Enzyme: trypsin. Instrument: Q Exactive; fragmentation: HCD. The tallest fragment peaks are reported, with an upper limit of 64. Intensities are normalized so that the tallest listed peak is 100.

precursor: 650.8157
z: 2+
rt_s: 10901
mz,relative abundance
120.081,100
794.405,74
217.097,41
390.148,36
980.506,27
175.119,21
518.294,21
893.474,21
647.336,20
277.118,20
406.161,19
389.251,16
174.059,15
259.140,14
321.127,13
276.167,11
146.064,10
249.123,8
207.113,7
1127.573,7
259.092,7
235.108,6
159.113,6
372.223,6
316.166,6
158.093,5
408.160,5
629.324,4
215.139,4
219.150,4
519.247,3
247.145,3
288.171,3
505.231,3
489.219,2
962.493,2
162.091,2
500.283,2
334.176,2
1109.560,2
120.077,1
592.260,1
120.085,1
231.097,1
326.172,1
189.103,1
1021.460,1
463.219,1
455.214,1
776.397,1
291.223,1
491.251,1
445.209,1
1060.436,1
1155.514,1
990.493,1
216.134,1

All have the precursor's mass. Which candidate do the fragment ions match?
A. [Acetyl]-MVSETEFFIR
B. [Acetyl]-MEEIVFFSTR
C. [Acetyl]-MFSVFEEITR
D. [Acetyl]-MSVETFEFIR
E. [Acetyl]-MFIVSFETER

Selected: C, [Acetyl]-MFSVFEEITR. Count the b and y ions that match: 3 for A, 4 for B, 12 for C, 3 for D and 5 for E.

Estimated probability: 99%
Fragment matches: y1 at 175.119 | y2 at 276.167 | y3 at 389.251 | y4 at 518.294 | y5 at 647.336 | y6 at 794.405 | y7 at 893.474 | y8 at 980.506 | y9 at 1127.573 | b1 at 174.059 | b2 at 321.127 | b3 at 408.160 | y1-NH3 at 158.093 | y2-NH3 at 259.140 | y3-NH3 at 372.223 | y4-H2O at 500.283 | y5-H2O at 629.324 | y6-H2O at 776.397 | y8-H2O at 962.493 | y9-H2O at 1109.560 | b3-H2O at 390.148 | b4-H2O at 489.219 | a1 at 146.064 | FS-CO internal at 207.113 | IT internal at 215.139 | FS-H2O internal at 217.097 | VF-CO internal at 219.150 | EE-CO internal at 231.097 | FS internal at 235.108 | VF internal at 247.145 | FE-CO internal at 249.123 | EE internal at 259.092 | FE internal at 277.118 | FSV-H2O internal at 316.166 | FSV internal at 334.176 | FEE internal at 406.161 | SVFE internal at 463.219 | VFEE internal at 505.231 | FEEI internal at 519.247 | Imm-F at 120.081